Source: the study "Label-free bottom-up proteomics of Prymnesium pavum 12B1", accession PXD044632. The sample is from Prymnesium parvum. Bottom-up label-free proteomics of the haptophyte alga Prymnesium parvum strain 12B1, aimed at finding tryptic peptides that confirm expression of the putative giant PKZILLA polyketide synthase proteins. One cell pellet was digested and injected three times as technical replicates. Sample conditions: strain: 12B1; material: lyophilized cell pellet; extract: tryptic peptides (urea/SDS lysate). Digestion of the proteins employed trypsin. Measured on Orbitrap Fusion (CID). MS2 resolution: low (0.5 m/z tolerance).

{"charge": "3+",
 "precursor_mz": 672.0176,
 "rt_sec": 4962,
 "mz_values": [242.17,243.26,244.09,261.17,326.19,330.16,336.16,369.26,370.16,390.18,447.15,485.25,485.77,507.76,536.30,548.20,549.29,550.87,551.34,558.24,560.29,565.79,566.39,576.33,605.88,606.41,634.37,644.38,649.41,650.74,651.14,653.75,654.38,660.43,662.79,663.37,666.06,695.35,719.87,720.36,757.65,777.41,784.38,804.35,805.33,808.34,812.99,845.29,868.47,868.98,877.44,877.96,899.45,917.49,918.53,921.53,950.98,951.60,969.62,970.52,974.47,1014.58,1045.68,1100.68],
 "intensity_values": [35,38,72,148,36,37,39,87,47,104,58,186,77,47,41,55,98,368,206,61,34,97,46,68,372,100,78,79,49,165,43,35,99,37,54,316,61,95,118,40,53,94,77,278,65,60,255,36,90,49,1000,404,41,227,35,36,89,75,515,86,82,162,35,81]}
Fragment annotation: 644.38 -> y6 | 969.62 -> y9 +PDL | 485.25 -> y9++ | 549.29 -> y10++ +K | 605.88 -> y11++ +L | 663.37 -> y12++ +D | 719.87 -> y13++ +L | 784.38 -> y14++ +E | 812.99 -> y15++ +G | 877.44 -> y16++ +E | 950.98 -> y17++ +M[+15.9949] | 261.17 -> b2 +LM[+15.9949] | 390.18 -> b3 +E | 447.15 -> b4 +G | 576.33 -> b5 +E | 804.35 -> b7 +LD | 917.49 -> b8 +L | 1045.68 -> b9 +K | 654.38 -> y12-H2O++ | 868.47 -> y16-H2O++ | 558.24 -> b5-H2O | 899.45 -> b8-H2O | 805.33 -> b7 isotope | 918.53 -> b8 isotope | 970.52 -> y9 isotope
Likeliest peptide: LM[+15.9949]EGELDLKPDLGVNVQK
Probability correct: 99%
Calculated monoisotopic mass: 2013.0452 Da | Precursor error: -7.1 ppm | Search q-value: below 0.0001 | Protein match: Uncharacterized protein (AB1Y20_000018, A0AB34K4N4) | Order taken from the database: P10-L12, G13-K18